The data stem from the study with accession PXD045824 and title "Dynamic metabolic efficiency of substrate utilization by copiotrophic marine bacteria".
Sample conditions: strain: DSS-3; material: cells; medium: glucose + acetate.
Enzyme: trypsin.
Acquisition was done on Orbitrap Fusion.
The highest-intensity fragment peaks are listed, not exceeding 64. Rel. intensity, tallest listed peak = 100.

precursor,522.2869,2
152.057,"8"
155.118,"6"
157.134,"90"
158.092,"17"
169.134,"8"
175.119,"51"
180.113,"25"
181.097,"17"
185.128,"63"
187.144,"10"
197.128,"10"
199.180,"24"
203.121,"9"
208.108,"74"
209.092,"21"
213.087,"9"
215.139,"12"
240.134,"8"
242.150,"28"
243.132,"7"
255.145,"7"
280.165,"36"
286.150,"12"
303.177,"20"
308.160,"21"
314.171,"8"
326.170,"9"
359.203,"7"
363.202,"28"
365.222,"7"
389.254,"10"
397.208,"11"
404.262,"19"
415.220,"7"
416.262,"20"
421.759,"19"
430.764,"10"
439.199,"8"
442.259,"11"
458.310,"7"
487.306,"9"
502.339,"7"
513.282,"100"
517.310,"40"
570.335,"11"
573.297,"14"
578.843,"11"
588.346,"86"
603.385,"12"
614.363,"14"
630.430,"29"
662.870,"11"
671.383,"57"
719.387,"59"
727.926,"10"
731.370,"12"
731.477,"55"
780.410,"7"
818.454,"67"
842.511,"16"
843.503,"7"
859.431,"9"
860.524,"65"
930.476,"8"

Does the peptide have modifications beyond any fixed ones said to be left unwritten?
No, nothing to report.

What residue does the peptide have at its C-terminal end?
Arginine (R)

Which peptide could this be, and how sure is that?
QPVMATLGAR
Match probability: 0.99
Other possibilities: -

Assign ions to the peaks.
158.092 → y1-NH3
169.134 → internal PV-CO
175.119 → y1
187.144 → internal TL-CO
197.128 → internal PV
208.108 → b2-H2O
209.092 → b2-NH3
215.139 → internal TL
242.150 → internal LGA
286.150 → y3-NH3
303.177 → y3
308.160 → b3-NH3
416.262 → y4
439.199 → b4-NH3
513.282 → precursor-H2O^2
517.310 → y5
570.335 → y6-H2O
588.346 → y6
719.387 → y7
780.410 → b8-H2O
818.454 → y8

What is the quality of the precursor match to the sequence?
Error -0.1 ppm vs. calculated m/z 522.2870.

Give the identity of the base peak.
The ion precursor-H2O^2 accounts for m/z 513.282: the whole peptide after loss of water.

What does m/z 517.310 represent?
Identity of m/z 517.310: y5 - the last 5 residues (TLGAR), charge 1+.